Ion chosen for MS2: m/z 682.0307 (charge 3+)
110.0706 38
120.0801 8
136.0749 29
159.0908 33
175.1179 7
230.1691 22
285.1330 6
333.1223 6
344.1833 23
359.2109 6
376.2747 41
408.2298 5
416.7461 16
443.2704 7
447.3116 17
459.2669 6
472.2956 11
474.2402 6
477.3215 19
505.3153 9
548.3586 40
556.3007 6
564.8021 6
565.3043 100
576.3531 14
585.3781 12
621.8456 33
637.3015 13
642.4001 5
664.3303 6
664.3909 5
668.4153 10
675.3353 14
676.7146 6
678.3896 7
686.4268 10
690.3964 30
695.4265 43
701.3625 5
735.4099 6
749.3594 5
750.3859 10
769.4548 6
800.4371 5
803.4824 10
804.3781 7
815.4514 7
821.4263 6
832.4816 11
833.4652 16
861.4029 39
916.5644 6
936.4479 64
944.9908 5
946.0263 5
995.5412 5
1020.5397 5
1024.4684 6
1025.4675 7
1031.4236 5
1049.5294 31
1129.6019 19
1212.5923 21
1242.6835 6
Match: (tmt)-DEYLADLYHFATK(tmt)
Probability correct: 99%
Modifications: a TMT 6/10/11-plex tag on the N-terminus and a TMT 6/10/11-plex tag on K13; Formula: C90[13C]8H144N18[15N]2O27; Calculated mass: 2043.0719 Da; Precursor error: -0.8 ppm; Matched intensity: 46%; Bond coverage: 11 of 12; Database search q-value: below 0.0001; Protein: SH3 domain binding protein 1 (SH3BP1, A0ABI8A0Z6); Protein positions: 207-219; Protein's organism: Felis catus; Observed mass: 2043.070 Da; Residues the ladder does not order: D1-E2
Peak labels:
110.07: H immonium
120.08: F immonium
136.07: Y immonium
230.17: cleaved tag
285.13: int. HF
376.27: y1
408.23: y5-17(2+)
416.75: y5(2+)
474.24: b2
477.32: y2
548.36: y3
637.30: b3
675.34: b9(2+)
695.43: y4
750.39: b4
815.45: y5-17
821.43: b5
832.48: y5
936.45: b6
995.54: y6
1049.53: b7
1212.59: b8

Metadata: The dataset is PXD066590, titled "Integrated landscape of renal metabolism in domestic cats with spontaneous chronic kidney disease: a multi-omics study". organism=Felis catus. Recorded for this sample: material: kidney cortex. Proteins were proteolysed with trypsin. Instrument of acquisition: Orbitrap Fusion Lumos.